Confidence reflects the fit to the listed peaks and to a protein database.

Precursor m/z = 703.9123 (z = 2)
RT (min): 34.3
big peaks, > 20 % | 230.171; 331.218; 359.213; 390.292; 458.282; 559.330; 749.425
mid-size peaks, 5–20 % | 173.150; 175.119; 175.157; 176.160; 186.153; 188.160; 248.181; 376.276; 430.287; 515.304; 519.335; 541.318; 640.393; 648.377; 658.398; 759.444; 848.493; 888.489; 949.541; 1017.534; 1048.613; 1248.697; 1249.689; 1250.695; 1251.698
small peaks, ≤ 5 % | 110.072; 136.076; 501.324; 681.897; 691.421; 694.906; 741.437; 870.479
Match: (+229.16)-EVTVTEE(+14.02)K(+229.16)
P(correct): 0.90
Other candidates: none close
Molecular formula: C56[13C]8H109N11[15N]2O21; Monoisotopic mass: 1405.8070 Da; Mass error: +2.2 ppm; Intensity explained: 72%; Bonds covered: 7 of 7; Organism: Mus musculus; Residues the ladder does not order: none
Explained peaks: 376.276 -> y1, 519.335 -> y2, 648.377 -> y3, 749.425 -> y4, 848.493 -> y5, 949.541 -> y6, 1048.613 -> y7, 359.213 -> b1, 458.282 -> b2, 559.330 -> b3, 658.398 -> b4, 759.444 -> b5, 888.489 -> b6, 501.324 -> y2-H2O, 541.318 -> b3-H2O, 640.393 -> b4-H2O, 741.437 -> b5-H2O, 870.479 -> b6-H2O, 331.218 -> a1, 430.287 -> a2, 694.906 -> p-H2O 2+, 230.171 -> cleaved tag

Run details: The analysed material came from Mus musculus. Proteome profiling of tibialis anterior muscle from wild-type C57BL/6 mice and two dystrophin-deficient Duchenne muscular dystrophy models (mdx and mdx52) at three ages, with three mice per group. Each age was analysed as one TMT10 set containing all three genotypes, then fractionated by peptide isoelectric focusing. Experimental condition: strain: C57BL/6 background; material: tibialis anterior muscle; health: mixed: healthy and Duchenne muscular dystrophy models; time: 16 weeks of age; multiplexed genotypes: wild type, mdx, mdx52 (3 mice each); fraction: IEF fraction 63. Protein digestion was performed with trypsin. The fragmentation method was HCD, and the measurements were made on Q Exactive.